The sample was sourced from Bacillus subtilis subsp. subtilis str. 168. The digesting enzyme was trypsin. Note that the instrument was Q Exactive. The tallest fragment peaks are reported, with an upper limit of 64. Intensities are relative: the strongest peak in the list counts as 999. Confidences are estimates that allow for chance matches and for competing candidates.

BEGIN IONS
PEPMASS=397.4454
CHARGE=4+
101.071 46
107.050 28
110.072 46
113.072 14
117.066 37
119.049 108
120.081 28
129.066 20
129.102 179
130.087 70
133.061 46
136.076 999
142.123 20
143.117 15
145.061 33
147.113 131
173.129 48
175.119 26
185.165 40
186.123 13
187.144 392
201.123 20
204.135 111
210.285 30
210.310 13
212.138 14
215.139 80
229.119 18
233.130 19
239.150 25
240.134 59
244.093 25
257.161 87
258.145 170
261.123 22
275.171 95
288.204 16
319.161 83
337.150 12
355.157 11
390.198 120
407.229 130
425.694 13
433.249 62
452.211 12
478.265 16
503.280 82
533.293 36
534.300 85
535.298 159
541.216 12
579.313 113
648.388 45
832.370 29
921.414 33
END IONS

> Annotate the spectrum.
  147.11 y1
  275.17 y2
  390.20 y3
  503.28 y4
  425.69 b7^2+
  921.41 b8
  129.10 y1-H2O
  130.09 y1-NH3
  257.16 y2-H2O
  258.15 y2-NH3
  832.37 b7-H2O
  452.21 b8-H2O^2+
  201.12 internal LD-CO
  229.12 internal LD
  244.09 internal DQ
  101.07 Q immonium
  110.07 H immonium
  136.08 Y immonium

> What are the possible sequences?
KYHGNYSAYLDQK [0.99]